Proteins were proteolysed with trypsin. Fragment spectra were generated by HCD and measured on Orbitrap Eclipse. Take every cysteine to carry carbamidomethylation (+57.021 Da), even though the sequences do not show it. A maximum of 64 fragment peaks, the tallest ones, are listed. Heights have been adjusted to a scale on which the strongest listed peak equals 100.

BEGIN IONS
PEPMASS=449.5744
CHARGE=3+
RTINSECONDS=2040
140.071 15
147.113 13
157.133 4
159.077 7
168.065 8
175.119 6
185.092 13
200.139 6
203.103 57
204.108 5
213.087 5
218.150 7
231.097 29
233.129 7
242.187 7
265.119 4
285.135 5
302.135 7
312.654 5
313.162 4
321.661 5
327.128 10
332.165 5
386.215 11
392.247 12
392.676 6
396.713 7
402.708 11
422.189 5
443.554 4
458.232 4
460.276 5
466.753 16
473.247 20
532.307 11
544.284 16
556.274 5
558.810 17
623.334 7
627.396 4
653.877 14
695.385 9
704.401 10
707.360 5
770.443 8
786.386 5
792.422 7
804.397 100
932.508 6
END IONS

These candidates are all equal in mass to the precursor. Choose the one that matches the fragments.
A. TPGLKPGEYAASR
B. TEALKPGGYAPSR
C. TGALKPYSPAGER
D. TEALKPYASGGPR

TEALKPYASGGPR, option D. b and y ions matched in the spectrum: 2 for A, 10 for B, 3 for C and 13 for D.

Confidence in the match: very strong, 99%
What each peak is: 804.397: y8, 203.103: a2, 231.097: b2, 473.247: y5, 558.810: y11++, 466.753: y9++, 544.284: y6, 386.215: y4, 402.708: y8++, 159.077: internal-AS, 623.334: y12++, 302.135: b3, 242.187: internal-LK, 175.119: y1, 932.508: y9, 213.087: b2-H2O, 204.108: a2 M+1, 786.386: y8-H2O, 707.360: y7, 458.232: y9-NH3++